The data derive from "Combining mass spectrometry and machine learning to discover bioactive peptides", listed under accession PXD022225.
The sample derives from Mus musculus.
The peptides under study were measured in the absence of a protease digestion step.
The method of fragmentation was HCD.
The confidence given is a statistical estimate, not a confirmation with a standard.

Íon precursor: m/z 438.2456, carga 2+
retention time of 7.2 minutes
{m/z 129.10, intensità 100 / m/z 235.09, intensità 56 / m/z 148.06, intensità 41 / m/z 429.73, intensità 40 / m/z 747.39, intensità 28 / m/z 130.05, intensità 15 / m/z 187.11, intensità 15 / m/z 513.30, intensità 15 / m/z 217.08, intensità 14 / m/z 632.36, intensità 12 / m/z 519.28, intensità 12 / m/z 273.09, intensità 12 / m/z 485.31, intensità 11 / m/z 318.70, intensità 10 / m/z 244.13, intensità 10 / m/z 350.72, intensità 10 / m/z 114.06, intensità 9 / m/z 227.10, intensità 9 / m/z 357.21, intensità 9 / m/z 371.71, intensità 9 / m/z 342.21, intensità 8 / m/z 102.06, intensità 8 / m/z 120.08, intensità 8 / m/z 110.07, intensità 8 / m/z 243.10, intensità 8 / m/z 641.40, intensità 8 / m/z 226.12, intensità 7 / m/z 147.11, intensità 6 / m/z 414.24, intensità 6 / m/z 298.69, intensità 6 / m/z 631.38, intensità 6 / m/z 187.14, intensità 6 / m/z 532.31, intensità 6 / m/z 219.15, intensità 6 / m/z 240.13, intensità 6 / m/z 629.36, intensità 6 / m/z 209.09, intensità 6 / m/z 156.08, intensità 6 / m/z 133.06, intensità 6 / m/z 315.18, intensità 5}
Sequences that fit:
* KDIKGVSE (0.99)
Modified residues: none | Monoisotopic mass: 874.4760 Da | Error: +0.7 ppm | Share of listed intensity explained: 53% | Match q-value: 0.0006 | From protein: Fatty acid-binding protein, liver (Fabp1, P12710) | Order not fixed by the main ion series: G5-V6
Peaks accounted for:
{m/z 129.10, intensità 100 <unassigned> / m/z 235.09, intensità 56 <y2+> / m/z 148.06, intensità 41 <y1+> / m/z 429.73, intensità 40 <prec-NH3++> / m/z 747.39, intensità 28 <y7+> / m/z 130.05, intensità 15 <y1-H2O+> / m/z 187.11, intensità 15 <internal VS> / m/z 513.30, intensità 15 <unassigned> / m/z 217.08, intensità 14 <y2-H2O+> / m/z 632.36, intensità 12 <y6+> / m/z 519.28, intensità 12 <y5+> / m/z 273.09, intensità 12 <unassigned> / m/z 485.31, intensità 11 <b4+> / m/z 318.70, intensità 10 <unassigned> / m/z 244.13, intensità 10 <b2+> / m/z 350.72, intensità 10 <unassigned> / m/z 114.06, intensità 9 <unassigned> / m/z 227.10, intensità 9 <b2-NH3+> / m/z 357.21, intensità 9 <b3+> / m/z 371.71, intensità 9 <unassigned> / m/z 342.21, intensità 8 <unassigned> / m/z 102.06, intensità 8 <imm(E)> / m/z 120.08, intensità 8 <unassigned> / m/z 110.07, intensità 8 <unassigned> / m/z 243.10, intensità 8 <unassigned> / m/z 641.40, intensità 8 <b6+> / m/z 226.12, intensità 7 <b2-H2O+> / m/z 147.11, intensità 6 <unassigned> / m/z 414.24, intensità 6 <internal DIKG> / m/z 298.69, intensità 6 <unassigned> / m/z 631.38, intensità 6 <unassigned> / m/z 187.14, intensità 6 <unassigned> / m/z 532.31, intensità 6 <unassigned> / m/z 219.15, intensità 6 <unassigned> / m/z 240.13, intensità 6 <unassigned> / m/z 629.36, intensità 6 <unassigned> / m/z 209.09, intensità 6 <unassigned> / m/z 156.08, intensità 6 <unassigned> / m/z 133.06, intensità 6 <unassigned> / m/z 315.18, intensità 5 <unassigned>}